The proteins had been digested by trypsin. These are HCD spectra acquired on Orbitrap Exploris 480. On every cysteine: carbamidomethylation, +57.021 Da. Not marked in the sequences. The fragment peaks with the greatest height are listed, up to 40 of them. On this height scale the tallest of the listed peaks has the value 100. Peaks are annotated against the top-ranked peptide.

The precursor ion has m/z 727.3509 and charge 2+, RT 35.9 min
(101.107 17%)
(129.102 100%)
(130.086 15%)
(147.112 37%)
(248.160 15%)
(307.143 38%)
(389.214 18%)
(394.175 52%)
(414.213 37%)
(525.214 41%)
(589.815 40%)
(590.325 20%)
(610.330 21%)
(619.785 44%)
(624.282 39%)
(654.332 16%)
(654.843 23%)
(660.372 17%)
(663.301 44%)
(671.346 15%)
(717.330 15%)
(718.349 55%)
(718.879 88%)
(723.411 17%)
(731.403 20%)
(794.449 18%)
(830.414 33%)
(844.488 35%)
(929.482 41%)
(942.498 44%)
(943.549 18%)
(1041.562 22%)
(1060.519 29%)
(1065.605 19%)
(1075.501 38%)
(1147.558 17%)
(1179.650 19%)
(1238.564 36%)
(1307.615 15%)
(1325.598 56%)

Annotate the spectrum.
a1 101.107
y1-H2O 129.102
y1-NH3 130.086
y1 147.112
y2 307.143
y3 394.175
y4 525.214
y11++ 619.785
y5 624.282
y12++ 663.301
b7 717.330
precursor-H2O++ 718.349
b8 830.414
b9 929.482
b10 1060.519
y10 1075.501
b11 1147.558
y11 1238.564
y12 1325.598

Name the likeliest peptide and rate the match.
KSYGGSHIVMSCK (prob. 99%)
Likely interfering peptide: KTGSHVLAGTINQK (2+), giving y3 389.214, b6 610.330, b7 723.411, y7 731.403, b8 794.449, y8 844.488, y9 943.549, b11 1065.605, b12 1179.650